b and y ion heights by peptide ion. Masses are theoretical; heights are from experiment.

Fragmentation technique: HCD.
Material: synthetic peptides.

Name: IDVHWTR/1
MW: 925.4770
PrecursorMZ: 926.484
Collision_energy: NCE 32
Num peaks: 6
175.12 29 y1
276.17 7 y2
462.25 7 y3
465.25 28 b4
651.32 10 b5
698.37 100 y5

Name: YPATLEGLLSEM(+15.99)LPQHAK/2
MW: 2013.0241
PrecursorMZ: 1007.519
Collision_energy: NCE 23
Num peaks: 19
147.11 11 y1
355.21 13 y3
546.29 13 b5
580.32 100 y5
675.33 44 b6
693.40 12 y6
841.94 18 y15 2+
845.44 43 b8
877.46 10 y16 2+
898.95 48 b16 2+
925.99 12 y17 2+
934.47 78 b17 2+
958.52 62 b9
969.48 34 y8
1056.51 83 y9
1169.60 54 y10
1339.70 50 y12
1434.72 47 b13
1468.75 42 y13

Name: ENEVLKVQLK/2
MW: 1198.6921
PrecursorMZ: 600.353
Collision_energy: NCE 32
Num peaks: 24
147.11 42 y1
244.09 43 b2
260.20 33 y2
308.21 1 y5 2+
364.76 4 y6 2+
373.14 59 b3
388.26 25 y3
406.73 1 b7 2+
414.29 10 y7 2+
470.76 1 b8 2+
472.20 17 b4
478.81 17 y8 2+
487.32 54 y4
535.83 31 y9 2+
585.29 8 b5
615.42 65 y5
713.38 2 b6
728.50 100 y6
812.45 10 b7
827.57 45 y7
940.51 8 b8
956.61 27 y8
1053.59 5 b9
1070.66 2 y9

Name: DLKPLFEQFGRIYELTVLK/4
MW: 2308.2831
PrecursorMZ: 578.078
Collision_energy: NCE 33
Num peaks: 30
147.11 27 y1
229.12 12 b2
260.20 30 y2
357.21 4 b3
357.71 2 b6 2+
359.27 9 y3
422.23 4 b7 2+
454.27 3 b4
460.31 14 y4
567.35 60 b5
567.85 2 y9 2+
573.40 11 y5
596.36 43 y10 2+
651.70 4 y16 3+
666.36 3 b11 2+
669.89 100 y11 2+
694.40 18 y17 3+
702.44 10 y6
714.42 43 b6
722.90 3 b12 2+
733.92 69 y12 2+
798.44 36 y13 2+
804.43 1 b13 2+
843.46 13 b7
865.50 4 y7
868.95 2 b14 2+
871.98 8 y14 2+
928.52 5 y15 2+
971.52 5 b8
977.05 6 y16 2+

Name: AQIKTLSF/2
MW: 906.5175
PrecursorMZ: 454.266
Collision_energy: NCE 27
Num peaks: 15
166.09 69 y1
200.10 73 b2
253.12 41 y2
313.19 8 b3
366.20 1 y3
371.73 1 b7 2+
418.75 4 y7 2+
441.28 3 b4
467.25 4 y4
542.33 8 b5
595.34 39 y5
655.41 14 b6
708.43 100 y6
742.45 19 b7
836.49 2 y7